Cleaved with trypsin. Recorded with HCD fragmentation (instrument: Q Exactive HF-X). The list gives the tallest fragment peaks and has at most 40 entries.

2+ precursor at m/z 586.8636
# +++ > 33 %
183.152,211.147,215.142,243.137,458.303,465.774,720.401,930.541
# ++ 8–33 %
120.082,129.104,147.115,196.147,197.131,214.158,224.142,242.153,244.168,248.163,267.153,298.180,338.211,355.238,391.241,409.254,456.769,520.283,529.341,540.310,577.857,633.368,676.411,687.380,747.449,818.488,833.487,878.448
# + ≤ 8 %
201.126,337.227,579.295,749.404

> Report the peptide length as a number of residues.
11 residues long.

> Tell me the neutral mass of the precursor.
Using (m/z − 1.00728) × 2, the mass is 1171.713 Da.

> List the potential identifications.
QLLAAFAPITK
Probability correct: 99%

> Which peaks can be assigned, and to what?
imm. F 120.082, y1-H2O 129.104, y1 147.115, a2 214.158, b2-H2O 224.142, b2 242.153, y2 248.163, b3-H2O 337.227, b3-NH3 338.211, b3 355.238, b4-NH3 409.254, y4 458.303, y5 529.341, prec-H2O²⁺ 577.857, y6 676.411, y7 747.449, y8 818.488
Probable second peptide in the scan: IEPLSIEFPK (2+, m/z 586.84): b2 243.137, y2 244.168, y3 391.241, y4 520.283, b5 540.310, y5 633.368, y6 720.401, y7 833.487, y8 930.541